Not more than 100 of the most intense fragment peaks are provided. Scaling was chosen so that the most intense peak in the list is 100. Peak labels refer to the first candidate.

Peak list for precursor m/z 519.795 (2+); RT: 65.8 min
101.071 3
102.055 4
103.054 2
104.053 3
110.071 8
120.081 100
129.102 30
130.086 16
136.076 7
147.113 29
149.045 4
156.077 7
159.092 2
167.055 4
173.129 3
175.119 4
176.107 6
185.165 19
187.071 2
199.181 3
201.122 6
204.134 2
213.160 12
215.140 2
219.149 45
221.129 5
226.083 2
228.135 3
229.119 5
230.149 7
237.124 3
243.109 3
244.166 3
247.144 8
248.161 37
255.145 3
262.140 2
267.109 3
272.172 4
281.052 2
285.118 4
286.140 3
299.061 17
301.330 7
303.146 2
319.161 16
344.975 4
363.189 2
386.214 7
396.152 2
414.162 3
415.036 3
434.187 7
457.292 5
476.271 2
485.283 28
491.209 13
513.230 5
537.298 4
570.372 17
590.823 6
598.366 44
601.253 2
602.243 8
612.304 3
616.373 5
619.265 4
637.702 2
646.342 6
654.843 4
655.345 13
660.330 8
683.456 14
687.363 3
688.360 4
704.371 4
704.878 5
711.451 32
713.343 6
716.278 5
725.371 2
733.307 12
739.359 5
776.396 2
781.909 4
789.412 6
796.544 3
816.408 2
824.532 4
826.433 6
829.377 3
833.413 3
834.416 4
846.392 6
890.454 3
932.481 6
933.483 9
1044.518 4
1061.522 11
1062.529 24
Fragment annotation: 156.077: y1 +H | 285.118: y2 +E | 414.162: y3 +E | 513.230: y4 +V | 612.304: y5 +V | 713.343: y6 +T | 826.433: y7 +I | 213.160: b2 +IV | 267.109: y2-H2O | 396.152: y3-H2O | 185.165: a2 | 102.055: immonium E | 110.071: immonium H
Best hit: IVITVVEEH, probability 0.90
Modified residues: none
Chemical formula: C47H79N11O15
Theoretical neutral mass: 1037.5757 Da
Cleavages seen: 7 of 8
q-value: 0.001
Organism: Mus musculus
Precursor neutral mass: 1037.575 Da
Residues whose order the peaks leave open: I1-V2

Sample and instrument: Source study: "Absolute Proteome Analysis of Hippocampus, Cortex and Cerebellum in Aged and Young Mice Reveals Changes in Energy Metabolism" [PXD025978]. Sample source (organism): Mus musculus. Experimental condition: strain: C57BL/10J; extract: SDS lysate, MED FASP LysC and trypsin digest. enzyme=trypsin. The instrument was Q Exactive HF, and the fragmentation method was HCD.